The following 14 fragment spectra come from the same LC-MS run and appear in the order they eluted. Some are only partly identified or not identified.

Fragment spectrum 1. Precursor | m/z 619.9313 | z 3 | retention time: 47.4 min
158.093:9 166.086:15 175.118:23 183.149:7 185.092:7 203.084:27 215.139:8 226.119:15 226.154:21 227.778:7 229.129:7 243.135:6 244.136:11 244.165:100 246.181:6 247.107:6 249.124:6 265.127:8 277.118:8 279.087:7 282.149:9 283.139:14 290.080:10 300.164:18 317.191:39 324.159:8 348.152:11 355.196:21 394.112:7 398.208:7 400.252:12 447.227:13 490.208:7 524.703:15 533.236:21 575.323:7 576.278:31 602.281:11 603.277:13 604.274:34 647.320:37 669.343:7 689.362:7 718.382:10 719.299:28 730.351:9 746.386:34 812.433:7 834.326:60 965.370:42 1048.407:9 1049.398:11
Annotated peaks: 244.165 y2 | 533.236 y4 | 604.274 y5 | 719.299 y6 | 834.326 y7 | 965.370 y8 | 300.164 b3 | 447.227 b4 | 576.278 b5 | 647.320 b6 | 324.159 b6++ | 746.386 b7 | 226.154 y2-H2O | 355.196 y3-H2O | 1048.407 y9-CH4SO | 283.139 b3-NH3 | 718.382 a7 | 249.124 int. FE-CO | 277.118 int. FE | 290.080 int. C[Carbamidomethyl]E | 348.152 int. FEA | 394.112 int. M[Oxidation]MD
Likeliest peptide: GNKFEAVM[Oxidation]MDDAC[Carbamidomethyl]EPK - fairly high, 95% / GNKFEAVMM[Oxidation]DDAC[Carbamidomethyl]EPK - very low, 5%
Too few site-determining ions to place the modification firmly.

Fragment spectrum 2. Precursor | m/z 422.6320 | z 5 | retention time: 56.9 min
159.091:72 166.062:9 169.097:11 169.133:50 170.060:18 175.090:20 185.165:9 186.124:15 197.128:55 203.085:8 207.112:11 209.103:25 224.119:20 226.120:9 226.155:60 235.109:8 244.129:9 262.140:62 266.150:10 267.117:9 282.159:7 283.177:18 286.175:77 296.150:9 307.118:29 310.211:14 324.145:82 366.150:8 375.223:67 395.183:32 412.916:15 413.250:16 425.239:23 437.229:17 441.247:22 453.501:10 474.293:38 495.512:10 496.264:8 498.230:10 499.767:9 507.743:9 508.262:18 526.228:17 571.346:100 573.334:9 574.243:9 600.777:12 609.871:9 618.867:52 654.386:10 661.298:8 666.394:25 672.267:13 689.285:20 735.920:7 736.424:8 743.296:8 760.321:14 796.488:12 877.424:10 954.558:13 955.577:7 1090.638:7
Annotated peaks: 262.140 y2 | 375.223 y3 | 474.293 y4 | 571.346 y5 | 286.175 y5++ | 796.488 y7 | 954.558 y9 | 618.867 y11++ | 412.916 y11+++ | 654.386 y12++ | 735.920 y13++ | 437.229 b3 | 508.262 b4 | 244.129 y2-H2O | 609.871 y11-H2O++ | 282.159 b2-H2O | 169.097 int. AP | 169.133 int. PV-CO | 175.090 int. AM-CO | 197.128 int. PV | 203.085 int. AM | 207.112 int. YA-CO | 209.103 int. HA | 226.155 int. PK | 235.109 int. YA | 283.177 int. PK[Carbamidomethyl] | 296.150 int. WH-CO | 310.211 int. PVI | 324.145 int. WH | 366.150 int. AMY | 395.183 int. WHA | 425.239 int. PVID | 441.247 int. PK[Carbamidomethyl]GT | 666.394 int. PK[Carbamidomethyl]GTPK | 159.091 immonium W | 413.250 y11+++ iso1 | 736.424 y13++ iso1
Likeliest peptide: IWHAMYAPK[Carbamidomethyl]GTPKPVIDK - medium, 70% / anything else - very low, 30%

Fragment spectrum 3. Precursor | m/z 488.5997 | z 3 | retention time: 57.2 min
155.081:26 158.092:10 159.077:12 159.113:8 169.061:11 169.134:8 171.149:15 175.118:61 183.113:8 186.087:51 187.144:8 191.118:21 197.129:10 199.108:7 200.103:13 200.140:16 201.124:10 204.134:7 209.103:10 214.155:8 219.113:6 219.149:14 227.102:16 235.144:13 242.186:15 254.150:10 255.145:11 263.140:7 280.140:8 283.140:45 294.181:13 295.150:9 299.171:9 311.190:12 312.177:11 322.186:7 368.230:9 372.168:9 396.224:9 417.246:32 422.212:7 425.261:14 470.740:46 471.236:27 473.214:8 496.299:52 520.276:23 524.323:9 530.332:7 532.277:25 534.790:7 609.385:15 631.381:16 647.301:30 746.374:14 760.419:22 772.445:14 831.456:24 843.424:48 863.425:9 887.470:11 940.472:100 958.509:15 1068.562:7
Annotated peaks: 175.118 y1 | 417.246 y3 | 532.277 y4 | 647.301 y5 | 746.374 y6 | 843.424 y7 | 422.212 y7++ | 940.472 y8 | 470.740 y8++ | 1068.562 y9 | 534.790 y9++ | 155.081 b2 | 283.140 b3 | 396.224 b4 | 524.323 b5 | 311.190 b6++ | 158.092 y1-NH3 | 254.150 b5-NH3++ | 255.145 a3 | 368.230 a4 | 169.134 int. PV-CO | 186.087 int. GQ | 197.129 int. PV | 242.186 int. LK | 294.181 int. PPV | 299.171 int. GQL
Likeliest peptide: PGQLKPPVDDIER - high, 99%

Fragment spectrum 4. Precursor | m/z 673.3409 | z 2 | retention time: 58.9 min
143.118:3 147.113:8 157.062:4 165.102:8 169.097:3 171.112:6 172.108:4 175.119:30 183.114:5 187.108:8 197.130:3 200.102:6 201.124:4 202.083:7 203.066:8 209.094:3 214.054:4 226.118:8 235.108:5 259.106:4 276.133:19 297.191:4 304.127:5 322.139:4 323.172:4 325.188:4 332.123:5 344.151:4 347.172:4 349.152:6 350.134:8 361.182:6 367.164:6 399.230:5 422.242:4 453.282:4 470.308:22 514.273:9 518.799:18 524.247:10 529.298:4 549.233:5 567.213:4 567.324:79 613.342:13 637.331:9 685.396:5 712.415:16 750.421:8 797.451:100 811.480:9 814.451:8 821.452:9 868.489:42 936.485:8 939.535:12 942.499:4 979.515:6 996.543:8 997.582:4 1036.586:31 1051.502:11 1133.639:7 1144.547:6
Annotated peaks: 175.119 y1 | 470.308 y4 | 797.451 y7 | 399.230 y7++ | 868.489 y8 | 996.543 y9 | 203.066 b2 | 350.134 b3 | 549.233 b5 | 453.282 y4-NH3 | 979.515 y9-NH3 | 332.123 b3-H2O | 322.139 a3 | 347.172 int. FQA
Likeliest peptide: SN[Deamidated]FQAPTEPVVR - high, 98%

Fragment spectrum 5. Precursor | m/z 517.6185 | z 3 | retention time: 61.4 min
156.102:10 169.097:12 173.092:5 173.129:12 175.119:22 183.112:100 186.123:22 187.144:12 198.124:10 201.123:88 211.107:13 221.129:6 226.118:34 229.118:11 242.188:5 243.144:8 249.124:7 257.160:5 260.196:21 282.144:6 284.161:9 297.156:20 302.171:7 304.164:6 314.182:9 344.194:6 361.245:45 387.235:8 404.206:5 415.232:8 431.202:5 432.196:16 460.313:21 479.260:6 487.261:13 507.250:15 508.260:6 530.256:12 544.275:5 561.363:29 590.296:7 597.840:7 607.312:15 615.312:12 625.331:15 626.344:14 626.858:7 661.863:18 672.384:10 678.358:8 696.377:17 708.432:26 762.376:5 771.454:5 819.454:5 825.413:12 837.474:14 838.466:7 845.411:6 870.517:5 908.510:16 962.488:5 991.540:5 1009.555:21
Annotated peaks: 260.196 y2 | 361.245 y3 | 460.313 y4 | 561.363 y5 | 708.432 y6 | 837.474 y7 | 908.510 y8 | 1009.555 y9 | 597.840 y10++ | 626.344 y11++ | 661.863 y12++ | 229.118 b2 | 242.188 y2-H2O | 819.454 y7-H2O | 991.540 y9-H2O | 211.107 b2-H2O | 282.144 b3-H2O | 625.331 b6-H2O | 696.377 b7-H2O | 825.413 b8-H2O | 201.123 a2 | 173.092 int. TA | 221.129 int. FT-CO | 243.144 int. GK[Carbamidomethyl] | 249.124 int. FT | 284.161 int. TVT-H2O | 302.171 int. TVT | 314.182 int. AGK[Carbamidomethyl] | 344.194 int. GK[Carbamidomethyl]T | 415.232 int. AGK[Carbamidomethyl]T
Likeliest peptide: EVAGK[Carbamidomethyl]TAEFTVTLK - medium, 75% / anything else - very low, 25%

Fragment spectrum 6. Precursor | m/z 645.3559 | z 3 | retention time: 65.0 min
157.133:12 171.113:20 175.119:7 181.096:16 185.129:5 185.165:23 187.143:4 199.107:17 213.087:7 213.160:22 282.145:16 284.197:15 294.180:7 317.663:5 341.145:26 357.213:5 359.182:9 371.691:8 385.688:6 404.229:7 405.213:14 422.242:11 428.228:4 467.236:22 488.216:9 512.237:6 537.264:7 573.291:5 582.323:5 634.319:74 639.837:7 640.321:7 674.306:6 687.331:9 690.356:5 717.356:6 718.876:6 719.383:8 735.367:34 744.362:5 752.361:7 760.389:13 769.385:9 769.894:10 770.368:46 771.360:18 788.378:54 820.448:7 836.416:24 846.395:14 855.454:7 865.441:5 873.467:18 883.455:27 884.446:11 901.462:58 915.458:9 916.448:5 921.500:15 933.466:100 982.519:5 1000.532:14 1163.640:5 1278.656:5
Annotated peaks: 175.119 y1 | 820.448 y8 | 921.500 y9 | 1278.656 y12 | 639.837 y12++ | 690.356 y13++ | 718.876 y14++ | 769.385 y15++ | 213.160 b2 | 284.197 b3 | 760.389 y15-H2O++ | 185.165 a2 | 719.383 y14++ iso1 | 769.894 y15++ iso1
Likeliest peptide: VLAITGTNGK[Carboxymethyl]TTTTALTGR - low, 40% / anything else - low, 60%

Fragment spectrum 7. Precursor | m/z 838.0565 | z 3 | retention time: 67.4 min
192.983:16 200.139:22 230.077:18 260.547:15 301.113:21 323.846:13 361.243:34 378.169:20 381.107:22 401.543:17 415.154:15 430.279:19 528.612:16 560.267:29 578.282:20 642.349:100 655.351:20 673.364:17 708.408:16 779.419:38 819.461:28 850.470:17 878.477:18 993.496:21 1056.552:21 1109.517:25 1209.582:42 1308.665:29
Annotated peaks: 430.279 y4 | 642.349 y6 | 779.419 y7 | 878.477 y8 | 993.496 y9 | 1209.582 y11 | 1308.665 y12 | 230.077 b2 | 301.113 b3 | 415.154 b4
Likeliest peptide: N[Deamidated]NANLSTGGSATDVTDDVHPDIAAR - low, 45% / NN[Deamidated]ANLSTGGSATDVTDDVHPDIAAR - low, 45%
Too few site-determining ions to place the modification firmly.

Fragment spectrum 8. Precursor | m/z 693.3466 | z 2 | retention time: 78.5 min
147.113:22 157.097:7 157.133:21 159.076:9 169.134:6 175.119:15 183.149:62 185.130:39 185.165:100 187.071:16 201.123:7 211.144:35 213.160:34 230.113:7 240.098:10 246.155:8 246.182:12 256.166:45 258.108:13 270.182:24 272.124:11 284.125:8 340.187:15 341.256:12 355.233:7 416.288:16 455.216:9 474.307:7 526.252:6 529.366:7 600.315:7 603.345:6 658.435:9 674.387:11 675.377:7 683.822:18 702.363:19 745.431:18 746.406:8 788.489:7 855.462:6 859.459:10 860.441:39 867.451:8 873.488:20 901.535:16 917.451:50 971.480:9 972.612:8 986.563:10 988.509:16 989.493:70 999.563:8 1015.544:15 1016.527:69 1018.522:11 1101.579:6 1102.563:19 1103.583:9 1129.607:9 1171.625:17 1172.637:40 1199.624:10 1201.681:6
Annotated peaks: 175.119 y1 | 474.307 y4 | 603.345 y5 | 674.387 y6 | 745.431 y7 | 860.441 y8 | 989.493 y9 | 1102.563 y10 | 1199.624 y11 | 600.315 y11++ | 187.071 b2 | 284.125 b3 | 526.252 b5 | 971.480 y9-H2O | 159.076 a2 | 258.108 int. DAA | 272.124 int. AAQ[Deamidated] | 340.187 int. EPI | 455.216 int. PIED
Likeliest peptide: GEPIEDAAQ[Deamidated]VISR - high, 98%

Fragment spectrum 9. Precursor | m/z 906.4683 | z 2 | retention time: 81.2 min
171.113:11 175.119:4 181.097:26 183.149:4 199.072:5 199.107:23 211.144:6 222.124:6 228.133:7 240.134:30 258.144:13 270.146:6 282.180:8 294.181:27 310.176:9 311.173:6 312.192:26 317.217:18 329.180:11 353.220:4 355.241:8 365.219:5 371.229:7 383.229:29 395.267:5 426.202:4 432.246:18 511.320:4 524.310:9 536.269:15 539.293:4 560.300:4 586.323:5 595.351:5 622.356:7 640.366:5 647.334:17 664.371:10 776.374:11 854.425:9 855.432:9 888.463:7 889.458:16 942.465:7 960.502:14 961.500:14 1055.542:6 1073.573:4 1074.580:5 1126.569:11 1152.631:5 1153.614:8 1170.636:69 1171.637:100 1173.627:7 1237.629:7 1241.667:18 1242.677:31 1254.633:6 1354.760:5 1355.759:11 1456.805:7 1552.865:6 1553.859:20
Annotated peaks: 310.176 y2 | 536.269 y4 | 664.371 y5 | 942.465 y7 | 1055.542 y8 | 1126.569 y9 | 1254.633 y10 | 647.334 y5-NH3 | 1237.629 y10-NH3 | 199.072 b2-H2O | 426.202 b4-H2O | 539.293 b5-H2O
Likeliest peptide: ESLNLQALYDKPEYK selected as M+1 - fairly high, 90%

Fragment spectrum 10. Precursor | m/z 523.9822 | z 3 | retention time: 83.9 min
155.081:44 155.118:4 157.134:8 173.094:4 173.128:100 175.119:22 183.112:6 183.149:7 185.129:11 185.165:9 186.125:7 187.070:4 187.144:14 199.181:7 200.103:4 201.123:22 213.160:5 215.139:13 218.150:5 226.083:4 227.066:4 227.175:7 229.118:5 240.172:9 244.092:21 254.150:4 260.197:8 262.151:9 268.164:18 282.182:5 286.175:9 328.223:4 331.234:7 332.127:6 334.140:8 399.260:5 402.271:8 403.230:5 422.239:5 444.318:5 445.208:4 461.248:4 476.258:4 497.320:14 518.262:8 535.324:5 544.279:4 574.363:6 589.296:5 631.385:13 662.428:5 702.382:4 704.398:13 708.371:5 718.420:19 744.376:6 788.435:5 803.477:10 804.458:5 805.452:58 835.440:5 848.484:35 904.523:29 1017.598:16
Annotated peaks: 175.119 y1 | 574.363 y4 | 631.385 y5 | 718.420 y6 | 805.452 y7 | 403.230 y7++ | 904.523 y8 | 1017.598 y9 | 155.081 b2 | 268.164 b3 | 788.435 y7-NH3 | 422.239 b5-H2O | 535.324 b6-H2O | 240.172 a3 | 282.182 int. PIA | 286.175 int. IAT | 328.223 int. TIL | 399.260 int. IATI
Likeliest peptide: GPIATILVSSGTLK[Carbamidomethyl]R - medium, 70% / anything else - very low, 30%

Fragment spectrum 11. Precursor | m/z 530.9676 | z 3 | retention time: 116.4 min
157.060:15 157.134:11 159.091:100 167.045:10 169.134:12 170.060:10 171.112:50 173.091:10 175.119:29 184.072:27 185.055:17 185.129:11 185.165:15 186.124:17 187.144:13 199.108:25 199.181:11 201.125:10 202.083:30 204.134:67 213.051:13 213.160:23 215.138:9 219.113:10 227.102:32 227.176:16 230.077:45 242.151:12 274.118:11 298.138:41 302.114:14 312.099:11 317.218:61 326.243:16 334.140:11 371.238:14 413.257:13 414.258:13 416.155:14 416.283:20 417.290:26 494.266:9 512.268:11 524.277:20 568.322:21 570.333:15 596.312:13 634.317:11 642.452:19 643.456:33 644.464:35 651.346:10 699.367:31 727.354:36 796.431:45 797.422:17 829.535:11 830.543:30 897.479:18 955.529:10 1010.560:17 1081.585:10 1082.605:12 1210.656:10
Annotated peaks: 175.119 y1 | 570.333 y6 | 699.367 y7 | 796.431 y8 | 897.479 y9 | 1010.560 y10 | 1081.585 y11 | 1210.656 y12 | 171.112 b2
Likeliest peptide: GLIPEALTPELT[Dehydrated]AGAR - medium, 80% / anything else - very low, 20%

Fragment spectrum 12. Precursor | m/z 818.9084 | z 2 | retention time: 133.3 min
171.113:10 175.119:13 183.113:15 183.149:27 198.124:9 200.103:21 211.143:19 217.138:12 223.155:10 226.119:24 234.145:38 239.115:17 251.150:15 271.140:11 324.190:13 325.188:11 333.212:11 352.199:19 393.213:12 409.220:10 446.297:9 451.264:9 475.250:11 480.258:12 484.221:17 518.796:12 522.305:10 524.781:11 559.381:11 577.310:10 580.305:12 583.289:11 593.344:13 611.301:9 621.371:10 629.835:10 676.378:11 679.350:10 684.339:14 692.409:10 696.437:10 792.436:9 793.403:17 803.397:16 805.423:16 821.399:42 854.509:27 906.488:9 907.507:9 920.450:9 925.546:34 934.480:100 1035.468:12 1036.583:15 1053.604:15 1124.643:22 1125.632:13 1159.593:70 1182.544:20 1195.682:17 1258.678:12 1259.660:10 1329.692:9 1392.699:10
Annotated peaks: 175.119 y1 | 805.423 y7 | 920.450 y8 | 1035.468 y9 | 1182.544 y10 | 217.138 a2
Likeliest peptide: MIPLFDDGTVLMER - fairly high, 90%

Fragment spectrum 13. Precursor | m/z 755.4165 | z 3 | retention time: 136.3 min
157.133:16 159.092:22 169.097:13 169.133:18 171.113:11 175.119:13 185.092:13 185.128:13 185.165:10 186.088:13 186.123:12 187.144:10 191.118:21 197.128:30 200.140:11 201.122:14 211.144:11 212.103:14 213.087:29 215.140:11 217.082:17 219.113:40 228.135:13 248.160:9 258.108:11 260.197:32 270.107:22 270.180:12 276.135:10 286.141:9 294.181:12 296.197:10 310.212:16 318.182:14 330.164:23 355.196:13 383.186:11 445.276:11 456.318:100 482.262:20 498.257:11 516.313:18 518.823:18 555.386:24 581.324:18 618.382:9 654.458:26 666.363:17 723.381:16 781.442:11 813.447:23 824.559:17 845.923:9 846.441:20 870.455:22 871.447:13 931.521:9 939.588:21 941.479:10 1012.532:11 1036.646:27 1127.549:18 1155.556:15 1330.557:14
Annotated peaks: 260.197 y2 | 456.318 y4 | 555.386 y5 | 654.458 y6 | 824.559 y8 | 939.588 y9 | 1036.646 y10 | 518.823 y10++ | 666.363 b5 | 723.381 b6 | 870.455 b7 | 941.479 b8 | 1012.532 b9 | 1127.549 b10 | 498.257 b9-NH3++ | 846.441 b16-H2O++ | 258.108 int. AAD | 270.107 int. PN[Deamidated]G | 270.180 int. GLV | 276.135 int. GFA | 286.141 int. N[Deamidated]GL | 296.197 int. VVP | 310.212 int. PVI | 318.182 int. IGF | 482.262 int. PN[Deamidated]GLV
Likeliest peptide: KYFNIGFAADTPN[Deamidated]GLVVPVIK - fairly high, 90%

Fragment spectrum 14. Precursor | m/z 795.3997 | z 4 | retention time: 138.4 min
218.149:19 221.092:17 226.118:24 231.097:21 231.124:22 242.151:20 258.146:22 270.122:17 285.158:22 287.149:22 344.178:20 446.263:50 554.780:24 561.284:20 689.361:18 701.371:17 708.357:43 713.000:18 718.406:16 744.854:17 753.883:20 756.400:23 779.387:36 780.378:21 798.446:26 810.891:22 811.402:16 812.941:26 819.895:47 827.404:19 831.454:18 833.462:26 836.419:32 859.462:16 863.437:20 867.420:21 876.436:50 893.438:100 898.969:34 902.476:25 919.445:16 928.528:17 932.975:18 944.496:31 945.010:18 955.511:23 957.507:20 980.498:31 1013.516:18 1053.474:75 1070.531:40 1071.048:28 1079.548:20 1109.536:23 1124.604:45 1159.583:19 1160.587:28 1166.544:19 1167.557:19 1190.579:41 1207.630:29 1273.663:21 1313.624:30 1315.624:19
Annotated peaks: 446.263 y4 | 561.284 y5 | 708.357 y6 | 779.387 y7 | 836.419 y8 | 893.438 y9 | 1053.474 y10 | 1166.544 y11 | 1313.624 y12 | 827.404 y15++ | 867.420 b7 | 980.498 b8 | 554.780 b9++ | 1207.630 b10 | 819.895 b14++ | 876.436 b15++ | 932.975 b16++ | 258.146 y2-H2O | 919.445 y17-H2O++ | 1190.579 b10-NH3 | 753.883 b13-H2O++ | 810.891 b14-H2O++ | 242.151 int. LQ | 1167.557 y11 iso1
Likeliest peptide: KHPNQDFLQVDTTNILFIC[Carbamidomethyl]GGAFDGLEK selected as M+1 - high, 99%

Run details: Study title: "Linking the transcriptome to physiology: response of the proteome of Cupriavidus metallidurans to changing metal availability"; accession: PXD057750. Sample source (organism): Cupriavidus metallidurans CH34. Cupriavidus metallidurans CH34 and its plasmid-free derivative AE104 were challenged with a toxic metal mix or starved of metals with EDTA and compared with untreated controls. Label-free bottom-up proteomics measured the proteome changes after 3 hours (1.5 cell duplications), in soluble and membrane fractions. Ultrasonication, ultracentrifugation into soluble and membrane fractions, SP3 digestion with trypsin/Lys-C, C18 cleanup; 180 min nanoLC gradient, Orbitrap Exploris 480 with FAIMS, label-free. The sample: medium: Tris-buffered mineral salt medium with sodium gluconate. Enzyme: trypsin. The measurements used Orbitrap Exploris 480 as the mass spectrometer and HCD for fragmentation.